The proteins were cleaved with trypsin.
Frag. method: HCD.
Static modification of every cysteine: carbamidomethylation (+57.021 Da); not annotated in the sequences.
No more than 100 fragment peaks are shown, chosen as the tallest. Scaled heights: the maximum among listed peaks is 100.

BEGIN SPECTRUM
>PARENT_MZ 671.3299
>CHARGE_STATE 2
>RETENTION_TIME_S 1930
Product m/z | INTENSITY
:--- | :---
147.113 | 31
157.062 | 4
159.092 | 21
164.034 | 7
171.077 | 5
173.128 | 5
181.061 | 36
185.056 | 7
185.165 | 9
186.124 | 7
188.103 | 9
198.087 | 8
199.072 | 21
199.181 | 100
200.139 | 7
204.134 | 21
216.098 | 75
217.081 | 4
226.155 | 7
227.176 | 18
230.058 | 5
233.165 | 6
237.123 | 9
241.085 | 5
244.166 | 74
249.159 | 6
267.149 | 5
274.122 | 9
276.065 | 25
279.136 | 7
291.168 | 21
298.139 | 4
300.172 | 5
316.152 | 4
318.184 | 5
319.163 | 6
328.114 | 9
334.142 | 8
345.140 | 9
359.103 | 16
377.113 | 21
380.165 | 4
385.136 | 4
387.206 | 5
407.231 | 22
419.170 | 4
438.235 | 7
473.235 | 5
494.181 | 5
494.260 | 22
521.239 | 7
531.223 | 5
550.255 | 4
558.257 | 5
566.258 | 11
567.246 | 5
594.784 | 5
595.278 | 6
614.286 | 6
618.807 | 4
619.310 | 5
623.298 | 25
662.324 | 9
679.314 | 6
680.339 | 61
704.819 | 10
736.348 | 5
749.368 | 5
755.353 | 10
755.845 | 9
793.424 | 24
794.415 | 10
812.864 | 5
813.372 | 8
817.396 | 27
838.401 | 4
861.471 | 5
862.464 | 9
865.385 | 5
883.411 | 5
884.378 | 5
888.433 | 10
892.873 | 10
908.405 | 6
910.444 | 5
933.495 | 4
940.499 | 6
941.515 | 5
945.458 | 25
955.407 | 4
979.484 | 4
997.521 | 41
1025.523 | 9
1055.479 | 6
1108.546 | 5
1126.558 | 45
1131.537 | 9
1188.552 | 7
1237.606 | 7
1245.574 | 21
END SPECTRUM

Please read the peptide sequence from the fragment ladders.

Since the precursor at m/z 671.3299 has charge 2+, its neutral mass is 1340.645 Da.

y series read C-terminus first; origin at water plus a proton (19.018):
y1 147.113: +128.095 = K
y2 244.166: +97.053 = P
y3 407.231: +163.065 = Y
y4 494.260: +87.029 = S
y5 680.339: +186.079 = W
y6 793.424: +113.085 = L/I
y7 940.499: +147.075 = F
y8 997.521: +57.022 = G
y9 1126.558: +129.037 = E
Delta (MH+ - last y): 215.09 = possibly N + T, or Q + S (order not shown)

b ions, from the N-terminus, starting at a proton (1.007):
b2 216.098: +215.091 = possibly N + T, or Q + S (order not shown)
b3 345.140: +129.042 = E
b ion 662.324: +317.184 = residues left unassigned

Sequence with mass gaps: (215.091 Da)EGFLWSYPK. L = Leu or Ile.

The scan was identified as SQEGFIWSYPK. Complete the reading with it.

215.091 Da is SQ, whose residues add up to 215.091.
Peptide mass: 1340.640 Da (calculated).

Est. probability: 0.99
Fragment ions: {"y1": 147.11, "imm(W)": 159.09, "a2": 188.10, "b2-18": 198.09, "b2-17": 199.07, "b2": 216.10, "y2-18": 226.16, "y2": 244.17, "internal IW": 300.17, "internal GFI": 318.18, "b3-17": 328.11, "internal EGF": 334.14, "b3": 345.14, "b4-17": 385.14, "y3": 407.23, "y4": 494.26, "b5-18": 531.22, "y10-18^2": 618.81, "y10-17^2": 619.31, "b6": 662.32, "y5": 680.34, "y6": 793.42, "y7": 940.50, "y8": 997.52, "y9-18": 1108.55, "y9": 1126.56, "y10-17": 1237.61}
Further peaks fit a co-eluting peptide: IICDTYGGWGAHGGGAFSGK/3 at m/z 670.98, with y2 204.13, b2 227.18, y3 291.17, b3 387.21, y4 438.24, y9 817.40, y10 888.43, y11 945.46, y12 1131.54, y13 1188.55, y14 1245.57